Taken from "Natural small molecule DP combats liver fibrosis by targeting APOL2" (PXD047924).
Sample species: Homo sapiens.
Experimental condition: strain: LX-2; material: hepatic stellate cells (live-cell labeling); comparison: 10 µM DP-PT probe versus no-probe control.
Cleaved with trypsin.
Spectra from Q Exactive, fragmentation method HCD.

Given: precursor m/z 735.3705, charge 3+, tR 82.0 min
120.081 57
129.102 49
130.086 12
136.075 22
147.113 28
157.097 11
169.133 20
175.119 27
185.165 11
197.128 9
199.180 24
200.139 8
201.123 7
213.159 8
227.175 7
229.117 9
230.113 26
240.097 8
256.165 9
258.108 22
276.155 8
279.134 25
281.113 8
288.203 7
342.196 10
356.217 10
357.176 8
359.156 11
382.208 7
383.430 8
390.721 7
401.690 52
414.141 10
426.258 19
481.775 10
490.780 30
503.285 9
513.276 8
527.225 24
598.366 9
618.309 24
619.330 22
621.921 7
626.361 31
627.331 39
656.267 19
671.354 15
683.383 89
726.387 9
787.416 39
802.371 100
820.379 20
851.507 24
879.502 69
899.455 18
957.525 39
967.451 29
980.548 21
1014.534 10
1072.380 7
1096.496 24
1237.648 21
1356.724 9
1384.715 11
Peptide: VREQLGPVTQEFW(+15.99)DNLEK
Chance of being right: 90%
Modifications: oxidation on W13 | Monoisotopic mass: 2203.0909 Da | Explained intensity: 67% | Cleavages seen: 13 of 17 | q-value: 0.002 | Protein: Apolipoprotein A-I (APOA1, P15497) | Species: Bos taurus | Order not shown by the fragments: V1-Q4, N15-L16
Annotation: 147.113 y1, 276.155 y2, 503.285 y4, 618.309 y5, 820.379 y6, 967.451 y7, 1096.496 y8, 513.276 b4, 626.361 b5, 683.383 b6, 342.196 b6 2+, 390.721 b7 2+, 879.502 b8, 980.548 b9, 490.780 b9 2+, 1237.648 b11, 619.330 b11 2+, 1384.715 b12, 129.102 y1-H2O, 130.086 y1-NH3, 802.371 y6-H2O, 401.690 y6-H2O 2+, 120.081 b2-NH3 2+, 382.208 b7-NH3 2+, 481.775 b9-H2O 2+, 598.366 a5, 851.507 a8, 1356.724 a12, 169.133 int. PV-CO, 197.128 int. PV, 201.123 int. VT, 230.113 int. TQ, 240.097 int. EQ-H2O, 258.108 int. EQ, 357.176 int. NLE, 359.156 int. TQE